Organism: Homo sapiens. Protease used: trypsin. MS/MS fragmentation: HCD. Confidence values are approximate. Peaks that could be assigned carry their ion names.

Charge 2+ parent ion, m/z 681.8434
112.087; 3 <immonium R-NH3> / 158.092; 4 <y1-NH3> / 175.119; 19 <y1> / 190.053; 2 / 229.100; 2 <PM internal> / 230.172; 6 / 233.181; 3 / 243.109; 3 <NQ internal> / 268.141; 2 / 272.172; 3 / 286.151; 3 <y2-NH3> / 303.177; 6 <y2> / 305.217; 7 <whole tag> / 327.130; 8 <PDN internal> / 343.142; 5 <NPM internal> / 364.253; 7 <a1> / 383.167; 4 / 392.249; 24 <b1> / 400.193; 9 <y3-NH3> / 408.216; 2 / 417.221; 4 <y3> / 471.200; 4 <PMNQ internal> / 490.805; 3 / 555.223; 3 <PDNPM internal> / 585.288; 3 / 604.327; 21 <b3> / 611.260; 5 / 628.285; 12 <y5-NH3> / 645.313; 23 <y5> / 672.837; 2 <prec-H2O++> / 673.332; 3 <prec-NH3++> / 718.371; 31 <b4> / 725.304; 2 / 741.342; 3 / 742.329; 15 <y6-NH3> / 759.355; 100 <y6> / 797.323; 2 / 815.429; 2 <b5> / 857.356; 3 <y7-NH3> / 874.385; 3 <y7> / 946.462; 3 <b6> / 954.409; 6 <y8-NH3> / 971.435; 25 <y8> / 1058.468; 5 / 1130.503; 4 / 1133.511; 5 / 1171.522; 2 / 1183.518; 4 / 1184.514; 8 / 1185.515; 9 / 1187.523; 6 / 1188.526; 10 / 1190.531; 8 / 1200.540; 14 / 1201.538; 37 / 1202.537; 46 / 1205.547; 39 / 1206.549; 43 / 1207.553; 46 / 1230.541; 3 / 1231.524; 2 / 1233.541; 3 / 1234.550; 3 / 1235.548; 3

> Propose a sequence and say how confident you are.
(tmtpro)-SPDNPMNQR
ID confidence: confident
Other contenders: none

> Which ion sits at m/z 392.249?
The identity of the m/z 392.249 peak is b1: the first residue (S), charge 1+.

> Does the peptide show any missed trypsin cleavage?
None were missed.

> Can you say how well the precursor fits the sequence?
The theoretical m/z is 681.8414, which gives an error of +2.9 ppm.

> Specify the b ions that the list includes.
b1, b3, b4, b5 and b6.